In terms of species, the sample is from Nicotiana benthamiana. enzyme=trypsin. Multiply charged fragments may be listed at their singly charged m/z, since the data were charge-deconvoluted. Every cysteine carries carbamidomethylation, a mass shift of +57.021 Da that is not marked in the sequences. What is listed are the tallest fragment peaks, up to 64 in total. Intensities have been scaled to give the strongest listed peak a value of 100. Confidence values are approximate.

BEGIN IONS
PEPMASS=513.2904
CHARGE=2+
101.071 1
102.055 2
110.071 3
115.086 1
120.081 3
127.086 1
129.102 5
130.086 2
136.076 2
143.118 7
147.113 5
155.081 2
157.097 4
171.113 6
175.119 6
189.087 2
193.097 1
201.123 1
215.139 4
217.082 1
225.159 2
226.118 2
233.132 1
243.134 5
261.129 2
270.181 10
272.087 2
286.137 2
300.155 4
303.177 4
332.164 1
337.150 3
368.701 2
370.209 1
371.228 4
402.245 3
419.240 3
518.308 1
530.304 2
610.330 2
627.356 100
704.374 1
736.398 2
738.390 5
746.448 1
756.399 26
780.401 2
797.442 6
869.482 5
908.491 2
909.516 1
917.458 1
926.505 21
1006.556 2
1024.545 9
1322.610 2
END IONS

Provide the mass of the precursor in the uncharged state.
1024.566 Da [(m/z − 1.00728) × 2].

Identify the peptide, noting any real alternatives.
VGIEPQVQR (99%)

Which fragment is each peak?
m/z 101.07: immonium Q
m/z 102.06: immonium E
m/z 129.10: a2
m/z 143.12: int(GI-28)
m/z 157.10: b2
m/z 171.11: int(GI)
m/z 175.12: y1
m/z 215.14: int(IE-28)
m/z 226.12: int(PQ)
m/z 243.13: int(IE)
m/z 270.18: b3
m/z 300.16: int(GIE)
m/z 303.18: y2
m/z 402.25: y3
m/z 530.30: y4
m/z 610.33: y5-17
m/z 627.36: y5
m/z 738.39: y6-18
m/z 756.40: y6
m/z 869.48: y7
m/z 908.49: y8-18
m/z 926.51: y8

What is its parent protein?
Serine protease SPPA, chloroplastic isoform X1 (LOC107818061, A0AC58UE11, Nicotiana tabacum), residues 265 to 273.

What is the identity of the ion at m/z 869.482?
m/z 869.482 is assigned as y7, that is, the last 7 residues (IEPQVQR), charge 1+.

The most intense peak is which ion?
m/z 627.356 is identified as y5, representing the last 5 residues (PQVQR), charge 1+.